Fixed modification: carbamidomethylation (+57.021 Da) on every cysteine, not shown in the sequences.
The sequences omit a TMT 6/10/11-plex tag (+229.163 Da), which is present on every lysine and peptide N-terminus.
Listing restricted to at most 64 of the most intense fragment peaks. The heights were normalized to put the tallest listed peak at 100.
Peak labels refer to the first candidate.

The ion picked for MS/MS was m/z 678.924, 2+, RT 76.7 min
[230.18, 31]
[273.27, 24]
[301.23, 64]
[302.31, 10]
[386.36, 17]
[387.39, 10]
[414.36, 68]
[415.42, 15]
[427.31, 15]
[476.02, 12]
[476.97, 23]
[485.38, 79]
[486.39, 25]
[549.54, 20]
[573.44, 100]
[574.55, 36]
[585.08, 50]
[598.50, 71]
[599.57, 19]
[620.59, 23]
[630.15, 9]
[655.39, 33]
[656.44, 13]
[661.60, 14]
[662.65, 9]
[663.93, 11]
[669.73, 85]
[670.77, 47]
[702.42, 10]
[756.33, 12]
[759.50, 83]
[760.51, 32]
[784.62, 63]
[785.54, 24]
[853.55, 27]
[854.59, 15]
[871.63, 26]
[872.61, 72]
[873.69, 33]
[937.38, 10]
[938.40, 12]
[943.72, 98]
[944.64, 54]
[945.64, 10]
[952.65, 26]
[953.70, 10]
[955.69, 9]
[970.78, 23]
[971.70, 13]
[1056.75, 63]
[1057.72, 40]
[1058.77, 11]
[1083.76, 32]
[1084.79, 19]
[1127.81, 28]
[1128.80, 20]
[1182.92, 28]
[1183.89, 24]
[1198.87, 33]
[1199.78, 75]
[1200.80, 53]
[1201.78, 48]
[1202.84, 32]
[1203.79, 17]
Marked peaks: 273.27 a1; 301.23 b1; 386.36 a2; 387.39 y3; 414.36 b2; 415.42 b2 isotope; 485.38 b3; 486.39 y4; 573.44 y5; 574.55 y5 isotope; 598.50 b4; 599.57 b4 isotope; 655.39 b5; 656.44 b5 isotope; 669.73 precursor-H2O++; 702.42 y6; 759.50 y7; 760.51 y7 isotope; 784.62 b6; 785.54 b6 isotope; 853.55 b7-H2O; 871.63 b7; 872.61 y8; 873.69 y8 isotope; 943.72 y9; 944.64 y9 isotope; 952.65 b8-H2O; 953.70 b8-H2O isotope; 970.78 b8; 971.70 b8 isotope; 1056.75 y10; 1057.72 y10 isotope; 1083.76 b9; 1084.79 b9 isotope; 1182.92 b10; 1183.89 b10 isotope
Possible identities:
#1 AIALGESVLVR | very strong, 99%
Chemical formula: C58[13C]4H110N15[15N]O17 | Theoretical neutral mass: 1355.8339 Da | Intensity explained: 69% | From protein: Thioesterase domain-containing protein (Synpcc7942_0701, Q31QD6) | Protein's organism: Synechococcus elongatus | Measured neutral mass: 1355.833 Da

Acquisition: The sample was obtained from Synechococcus elongatus PCC 7942 = FACHB-805. Pellet and supernatant proteins chloroform-methanol extracted, trypsin digested, TMT labelled and fractionated; nano C18 Reprosil column, 180 min ACN gradient, Orbitrap Fusion Lumos DDA top20 HCD. Experimental condition: strain: PCC 7942; time: dusk; extract: insoluble pellet fraction. Digestion was done with trypsin. Tandem mass spectra were obtained on Orbitrap Fusion Lumos by means of CID fragmentation. The fragment scans are low resolution (about ±0.5 m/z).